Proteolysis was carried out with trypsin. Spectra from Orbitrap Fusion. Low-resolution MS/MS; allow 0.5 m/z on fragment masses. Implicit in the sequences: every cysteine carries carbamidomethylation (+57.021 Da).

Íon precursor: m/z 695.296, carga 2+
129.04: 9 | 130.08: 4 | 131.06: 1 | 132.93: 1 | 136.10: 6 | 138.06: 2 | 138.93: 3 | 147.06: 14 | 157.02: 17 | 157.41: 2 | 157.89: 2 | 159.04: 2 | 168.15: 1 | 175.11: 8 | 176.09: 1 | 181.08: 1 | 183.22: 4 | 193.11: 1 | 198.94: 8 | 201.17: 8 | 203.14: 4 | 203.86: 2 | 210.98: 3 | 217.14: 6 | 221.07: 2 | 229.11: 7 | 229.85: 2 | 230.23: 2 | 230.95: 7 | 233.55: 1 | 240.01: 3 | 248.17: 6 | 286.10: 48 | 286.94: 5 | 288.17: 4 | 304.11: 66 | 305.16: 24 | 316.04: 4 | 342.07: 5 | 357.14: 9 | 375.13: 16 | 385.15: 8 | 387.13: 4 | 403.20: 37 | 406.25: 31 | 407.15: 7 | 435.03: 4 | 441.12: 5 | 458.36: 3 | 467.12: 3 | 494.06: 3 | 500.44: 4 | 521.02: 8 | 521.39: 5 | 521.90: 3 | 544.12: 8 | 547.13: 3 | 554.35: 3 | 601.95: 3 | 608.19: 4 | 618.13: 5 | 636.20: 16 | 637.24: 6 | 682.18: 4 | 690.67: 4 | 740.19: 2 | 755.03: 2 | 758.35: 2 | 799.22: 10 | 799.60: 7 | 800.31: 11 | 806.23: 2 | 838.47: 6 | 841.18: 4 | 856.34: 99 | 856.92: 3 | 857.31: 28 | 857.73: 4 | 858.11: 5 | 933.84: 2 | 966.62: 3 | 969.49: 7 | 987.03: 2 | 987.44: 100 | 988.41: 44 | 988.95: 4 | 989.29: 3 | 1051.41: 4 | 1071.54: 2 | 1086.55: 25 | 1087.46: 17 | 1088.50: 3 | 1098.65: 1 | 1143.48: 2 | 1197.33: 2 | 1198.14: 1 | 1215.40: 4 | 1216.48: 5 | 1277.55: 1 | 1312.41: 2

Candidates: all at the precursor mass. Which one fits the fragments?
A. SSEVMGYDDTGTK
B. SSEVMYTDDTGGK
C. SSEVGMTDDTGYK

A, which is SSEVMGYDDTGTK. Ion types: b and y; matched: 17 for A, 12 for B and 11 for C.

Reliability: almost certain, 99%
Assignments: 248.17 y2; 305.16 y3; 406.25 y4; 521.39 y5; 636.20 y6; 799.22 y7; 856.34 y8; 987.44 y9; 1086.55 y10; 544.12 y10++; 175.11 b2; 304.11 b3; 403.20 b4; 129.04 y1-H2O; 157.02 b2-H2O; 286.10 b3-H2O; 385.15 b4-H2O; 375.13 a4; 147.06 y1 or a2; 136.10 Y immonium; 407.15 y4 isotope; 637.24 y6 isotope; 988.41 y9 isotope; 1087.46 y10 isotope